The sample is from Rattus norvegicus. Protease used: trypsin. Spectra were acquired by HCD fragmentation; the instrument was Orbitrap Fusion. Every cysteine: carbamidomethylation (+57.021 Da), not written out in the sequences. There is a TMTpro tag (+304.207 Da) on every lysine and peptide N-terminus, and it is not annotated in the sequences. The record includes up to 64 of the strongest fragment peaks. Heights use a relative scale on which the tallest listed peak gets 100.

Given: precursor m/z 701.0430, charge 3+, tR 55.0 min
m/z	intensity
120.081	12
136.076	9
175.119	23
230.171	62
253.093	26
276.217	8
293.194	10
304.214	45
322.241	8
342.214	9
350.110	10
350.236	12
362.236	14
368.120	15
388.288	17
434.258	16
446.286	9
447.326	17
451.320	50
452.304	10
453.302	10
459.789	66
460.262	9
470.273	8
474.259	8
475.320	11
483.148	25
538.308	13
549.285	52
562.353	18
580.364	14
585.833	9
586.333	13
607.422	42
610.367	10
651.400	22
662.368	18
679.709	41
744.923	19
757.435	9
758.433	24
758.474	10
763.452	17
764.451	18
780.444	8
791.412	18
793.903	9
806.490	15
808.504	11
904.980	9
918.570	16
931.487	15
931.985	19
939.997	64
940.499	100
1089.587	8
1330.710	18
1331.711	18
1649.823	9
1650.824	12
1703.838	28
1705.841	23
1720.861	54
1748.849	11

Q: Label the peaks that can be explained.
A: 451.320 is y1 +K | 580.364 is y2 +E | 651.400 is y3 +A | 780.444 is y4 +E | 434.258 is b1 +E | 549.285 is b2 +D | 662.368 is b3 +I | 791.412 is b4 +E | 474.259 is b5++ +R | 562.353 is y2-H2O | 679.709 is parent-CH4SO+++

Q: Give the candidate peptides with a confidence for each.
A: EDIERM(ox)VQEAEK
Confidence in the match: 0.99
Runners-up: none